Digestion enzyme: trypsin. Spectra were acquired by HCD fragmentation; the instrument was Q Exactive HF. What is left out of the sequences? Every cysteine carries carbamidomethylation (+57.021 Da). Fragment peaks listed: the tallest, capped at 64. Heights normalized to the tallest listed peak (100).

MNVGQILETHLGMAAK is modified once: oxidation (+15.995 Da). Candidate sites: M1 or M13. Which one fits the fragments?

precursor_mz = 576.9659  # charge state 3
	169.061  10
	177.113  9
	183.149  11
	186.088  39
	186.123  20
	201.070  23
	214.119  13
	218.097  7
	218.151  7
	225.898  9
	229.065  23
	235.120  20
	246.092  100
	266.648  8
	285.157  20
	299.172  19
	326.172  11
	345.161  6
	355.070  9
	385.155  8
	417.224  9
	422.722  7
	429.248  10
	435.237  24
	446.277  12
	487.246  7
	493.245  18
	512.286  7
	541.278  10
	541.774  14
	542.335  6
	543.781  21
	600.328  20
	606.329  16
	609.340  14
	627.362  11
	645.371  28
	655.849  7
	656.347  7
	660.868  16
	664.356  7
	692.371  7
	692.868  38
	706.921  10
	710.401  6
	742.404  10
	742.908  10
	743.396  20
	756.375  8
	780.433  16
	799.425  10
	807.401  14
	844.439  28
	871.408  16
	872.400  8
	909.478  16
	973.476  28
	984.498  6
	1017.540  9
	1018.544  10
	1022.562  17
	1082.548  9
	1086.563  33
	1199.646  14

Ion evidence (b2 at 246.092, y13^2 at 692.868 and y10 at 1086.563) fits M13, not M1. Assigned site M13: MNVGQILETHLGM(ox)AAK.

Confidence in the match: secure, 99%
Interpreted peaks: 186.088 int. GQ, 186.123 int. NV-28, 214.119 int. NV, 218.097 a2, 218.151 y2, 229.065 b2-17, 246.092 b2, 285.157 int. VGQ, 299.172 int. GQI, 345.161 b3, 385.155 b4-17, 422.722 y8^2, 429.248 y5-64, 487.246 y9^2, 493.245 y5, 542.335 y6-64, 543.781 y10^2, 600.328 y11^2, 606.329 y6, 655.849 y12-17^2, 656.347 y12-17^2+i, 660.868 y13-64^2, 664.356 y12^2, 692.868 y13^2, 710.401 y14-64^2, 742.404 y14^2, 742.908 y14^2+i, 743.396 y7, 756.375 b14^2, 799.425 y15^2, 844.439 y8, 909.478 y9-64, 973.476 y9, 1022.562 y10-64, 1086.563 y10, 1199.646 y11
Likely also present: HPSIPLPLDM(ox)YGTLR, 3+, precursor 575.97. Ions: 235.120 b2, 435.237 b4, 446.277 y4, 609.340 y5, 645.371 b6